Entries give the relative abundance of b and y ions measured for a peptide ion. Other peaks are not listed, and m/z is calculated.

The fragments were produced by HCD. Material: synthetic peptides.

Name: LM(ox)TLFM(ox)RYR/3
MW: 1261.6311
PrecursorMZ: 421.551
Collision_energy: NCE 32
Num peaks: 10
175.119 35 y1
261.127 18 b2
321.163 6 y4^2
338.182 15 y2
362.174 6 b3
394.697 18 y5^2
451.239 29 y6^2
475.258 9 b4
501.763 100 y7^2
575.281 35 y8^2

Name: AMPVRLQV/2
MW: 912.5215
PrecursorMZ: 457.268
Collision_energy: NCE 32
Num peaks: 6
118.086 4 y1
203.085 6 b2
356.229 42 y6^2
515.330 13 y4
614.398 20 y5
711.451 100 y6

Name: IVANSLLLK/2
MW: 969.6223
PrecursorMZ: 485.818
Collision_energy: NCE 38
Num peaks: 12
147.113 31 y1
213.160 53 b2
260.197 44 y2
284.197 4 b3
373.281 47 y3
485.272 11 b5
486.365 12 y4
573.397 20 y5
598.356 5 b6
687.440 23 y6
758.477 100 y7
857.545 27 y8

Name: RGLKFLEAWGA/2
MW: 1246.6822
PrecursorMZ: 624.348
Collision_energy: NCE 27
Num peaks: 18
147.076 6 y2
327.214 3 b3
333.156 30 y3
404.193 7 y4
422.756 4 b7^2
455.309 9 b4
458.274 18 b8^2
461.245 2 y8^2
533.235 3 y5
551.314 100 b9^2
579.825 38 b10^2
602.377 8 b5
646.320 2 y6
715.461 14 b6
793.388 1 y7
844.504 33 b7
915.541 61 b8
1101.620 10 b9

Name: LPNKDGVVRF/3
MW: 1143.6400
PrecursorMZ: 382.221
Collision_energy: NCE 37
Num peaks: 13
166.086 26 y1
211.144 2 b2
322.187 13 y2
325.187 1 b3
410.737 5 y7^2
421.256 31 y3
467.759 2 y8^2
516.285 3 y9^2
520.324 7 y4
577.346 100 y5
692.373 80 y6
820.468 20 y7
934.510 12 y8

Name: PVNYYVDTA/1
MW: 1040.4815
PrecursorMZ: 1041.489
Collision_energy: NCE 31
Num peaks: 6
197.128 17 b2
311.171 100 b3
474.235 58 b4
637.298 29 b5
736.366 10 b6
851.393 8 b7